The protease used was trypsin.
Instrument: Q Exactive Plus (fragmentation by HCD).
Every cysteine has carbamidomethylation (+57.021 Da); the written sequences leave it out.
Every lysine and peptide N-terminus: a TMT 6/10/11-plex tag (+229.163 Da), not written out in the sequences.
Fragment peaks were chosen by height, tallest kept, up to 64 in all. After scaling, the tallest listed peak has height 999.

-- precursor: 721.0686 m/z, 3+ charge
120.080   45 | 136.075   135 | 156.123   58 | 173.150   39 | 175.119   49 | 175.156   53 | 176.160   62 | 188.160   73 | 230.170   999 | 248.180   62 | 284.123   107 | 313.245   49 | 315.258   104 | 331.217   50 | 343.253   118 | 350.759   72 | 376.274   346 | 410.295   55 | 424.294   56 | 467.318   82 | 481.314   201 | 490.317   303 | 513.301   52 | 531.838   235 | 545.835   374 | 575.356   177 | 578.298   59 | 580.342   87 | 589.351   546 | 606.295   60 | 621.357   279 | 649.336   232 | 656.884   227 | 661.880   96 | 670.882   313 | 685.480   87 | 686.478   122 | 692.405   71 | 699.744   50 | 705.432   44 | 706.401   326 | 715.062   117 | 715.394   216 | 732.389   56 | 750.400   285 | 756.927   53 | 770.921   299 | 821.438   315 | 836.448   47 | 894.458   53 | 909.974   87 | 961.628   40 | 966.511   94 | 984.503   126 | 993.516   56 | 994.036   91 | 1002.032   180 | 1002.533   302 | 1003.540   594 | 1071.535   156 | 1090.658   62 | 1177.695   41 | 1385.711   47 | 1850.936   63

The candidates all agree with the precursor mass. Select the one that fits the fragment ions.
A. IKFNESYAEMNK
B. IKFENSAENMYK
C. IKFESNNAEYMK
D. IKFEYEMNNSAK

Answer: A

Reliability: confident, 99%
Explained peaks: 120.080 -> Imm-F; 136.075 -> Imm-Y; 230.170 -> cleaved tag; 315.258 -> a1; 343.253 -> b1; 350.759 -> b2²⁺; 376.274 -> y1; 424.294 -> b3²⁺; 481.314 -> b4²⁺; 490.317 -> y2; 545.835 -> b5²⁺; 580.342 -> b6-H2O²⁺; 589.351 -> b6²⁺; 621.357 -> y3; 661.880 -> b7-H2O²⁺; 670.882 -> b7²⁺; 706.401 -> b8²⁺; 715.062 -> prec-H2O³⁺; 715.394 -> prec-NH3³⁺; 732.389 -> y4-H2O; 750.400 -> y4; 770.921 -> b9²⁺; 821.438 -> y5; 836.448 -> b10²⁺; 909.974 -> y11²⁺; 961.628 -> b4; 984.503 -> y6; 1071.535 -> y7; 1090.658 -> b5; 1177.695 -> b6